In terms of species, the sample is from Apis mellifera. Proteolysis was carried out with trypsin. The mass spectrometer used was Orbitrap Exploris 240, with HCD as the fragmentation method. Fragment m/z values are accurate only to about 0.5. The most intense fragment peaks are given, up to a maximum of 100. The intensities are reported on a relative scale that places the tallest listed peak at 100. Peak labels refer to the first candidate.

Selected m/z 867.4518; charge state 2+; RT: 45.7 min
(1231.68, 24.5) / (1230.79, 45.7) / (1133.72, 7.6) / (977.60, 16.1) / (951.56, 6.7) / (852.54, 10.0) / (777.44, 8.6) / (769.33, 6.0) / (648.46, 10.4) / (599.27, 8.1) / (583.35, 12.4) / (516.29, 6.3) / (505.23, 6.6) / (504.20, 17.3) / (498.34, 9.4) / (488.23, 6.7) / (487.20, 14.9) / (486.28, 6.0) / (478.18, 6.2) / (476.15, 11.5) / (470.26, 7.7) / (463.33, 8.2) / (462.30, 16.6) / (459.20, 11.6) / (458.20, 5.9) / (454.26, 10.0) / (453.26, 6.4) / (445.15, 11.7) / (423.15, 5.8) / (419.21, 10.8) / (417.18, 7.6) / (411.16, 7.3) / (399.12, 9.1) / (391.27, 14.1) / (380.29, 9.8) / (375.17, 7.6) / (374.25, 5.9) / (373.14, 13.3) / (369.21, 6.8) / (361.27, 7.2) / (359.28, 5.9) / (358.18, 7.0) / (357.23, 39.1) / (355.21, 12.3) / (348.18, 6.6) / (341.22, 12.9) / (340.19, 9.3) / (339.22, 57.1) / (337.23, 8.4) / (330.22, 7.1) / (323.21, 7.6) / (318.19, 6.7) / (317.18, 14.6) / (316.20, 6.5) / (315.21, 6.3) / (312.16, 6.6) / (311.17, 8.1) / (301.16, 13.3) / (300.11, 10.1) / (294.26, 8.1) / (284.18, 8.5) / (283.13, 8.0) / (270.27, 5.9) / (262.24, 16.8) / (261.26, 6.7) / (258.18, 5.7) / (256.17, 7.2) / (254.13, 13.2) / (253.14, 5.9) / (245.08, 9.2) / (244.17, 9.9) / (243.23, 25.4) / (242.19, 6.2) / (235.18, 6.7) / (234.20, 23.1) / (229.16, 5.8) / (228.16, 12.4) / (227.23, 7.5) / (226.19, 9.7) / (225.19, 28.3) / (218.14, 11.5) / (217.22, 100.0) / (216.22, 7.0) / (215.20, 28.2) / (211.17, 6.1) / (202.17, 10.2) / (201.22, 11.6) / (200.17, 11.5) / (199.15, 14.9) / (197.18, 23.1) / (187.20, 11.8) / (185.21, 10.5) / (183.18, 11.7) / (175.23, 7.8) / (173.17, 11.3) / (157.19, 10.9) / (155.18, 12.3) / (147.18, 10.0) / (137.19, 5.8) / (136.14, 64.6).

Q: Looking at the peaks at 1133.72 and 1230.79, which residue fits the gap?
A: For a gap of 97.07, the match is proline (P), with residue mass 97.05.

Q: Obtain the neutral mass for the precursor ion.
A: Neutral mass = 2 × (m/z − 1.00728) = 1732.889 Da.

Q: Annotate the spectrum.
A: 147.18 y1 +K, 262.24 y2 +D, 361.27 y3 +V, 462.30 y4 +T, 648.46 y6 +SV, 777.44 y7 +E, 977.60 y9 +SI, 1133.72 y11 +GV, 1230.79 y12 +P, 243.23 b2 +EL, 357.23 b3 +N, 504.20 b4 +F, 225.19 b2-18, 339.22 b3-18, 486.28 b4-18, 487.20 b4-17, 583.35 b5-18, 215.20 a2, 358.18 b3 iso1, 505.23 b4 iso1, 1231.68 y12 iso1

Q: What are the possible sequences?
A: ELNFPGVSIESVTVDK
Conf.: almost certain, 99%

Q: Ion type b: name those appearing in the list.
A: b2, b3 and b4.

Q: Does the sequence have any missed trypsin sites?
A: No missed cleavages.